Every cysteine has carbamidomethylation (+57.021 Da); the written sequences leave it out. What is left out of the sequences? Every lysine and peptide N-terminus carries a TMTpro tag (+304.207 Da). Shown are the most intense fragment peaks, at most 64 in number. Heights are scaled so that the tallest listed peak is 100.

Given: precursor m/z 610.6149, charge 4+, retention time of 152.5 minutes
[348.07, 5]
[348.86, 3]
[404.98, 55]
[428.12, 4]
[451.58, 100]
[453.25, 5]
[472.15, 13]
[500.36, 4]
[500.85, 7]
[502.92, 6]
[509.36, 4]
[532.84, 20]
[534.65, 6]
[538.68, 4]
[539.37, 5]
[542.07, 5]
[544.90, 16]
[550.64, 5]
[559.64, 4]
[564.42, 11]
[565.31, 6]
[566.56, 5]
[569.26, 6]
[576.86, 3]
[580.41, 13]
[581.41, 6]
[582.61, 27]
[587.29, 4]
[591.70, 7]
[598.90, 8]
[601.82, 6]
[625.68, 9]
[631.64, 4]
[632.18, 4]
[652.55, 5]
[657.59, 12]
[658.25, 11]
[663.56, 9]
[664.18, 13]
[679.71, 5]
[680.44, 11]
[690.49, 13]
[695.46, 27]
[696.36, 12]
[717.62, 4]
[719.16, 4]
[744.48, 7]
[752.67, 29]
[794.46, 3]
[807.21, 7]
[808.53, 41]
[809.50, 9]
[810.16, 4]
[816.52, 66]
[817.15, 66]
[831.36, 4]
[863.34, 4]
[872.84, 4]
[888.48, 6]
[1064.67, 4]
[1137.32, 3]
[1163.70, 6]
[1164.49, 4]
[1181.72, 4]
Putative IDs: {"YNIIPVLSDILQESVK": 0.90}
Mods: only the fixed ones
Monoisotopic mass: 2438.4282 Da
Error: +1.0 ppm
Matched intensity: 45%
From protein: V-type proton ATPase subunit H (Atp6v1h, Q8BVE3)
Location: 263-278
Measured neutral mass: 2438.430 Da
Order not fixed by the main ion series: Y1-N2, P5-S14
Ion assignments:
b4++ 404.98
y1 451.58
y2 550.64
b2-H2O 564.42
b2 582.61
b3 695.46
b3 isotope 696.36
b4 808.53
b4 isotope 809.50
y12++ 816.52

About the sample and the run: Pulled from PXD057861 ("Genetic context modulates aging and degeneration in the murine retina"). Species: Mus musculus. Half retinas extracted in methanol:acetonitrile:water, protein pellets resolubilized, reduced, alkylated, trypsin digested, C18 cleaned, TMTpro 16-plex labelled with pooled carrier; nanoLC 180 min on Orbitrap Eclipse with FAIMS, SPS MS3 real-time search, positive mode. The sample: material: retina; mixed conditions: nine mouse strains at 4, 12 and 18 months, both sexes, plus pooled carrier channel. enzyme=trypsin. Instrument: Orbitrap Eclipse, CID. Fragment m/z values are accurate only to about 0.5.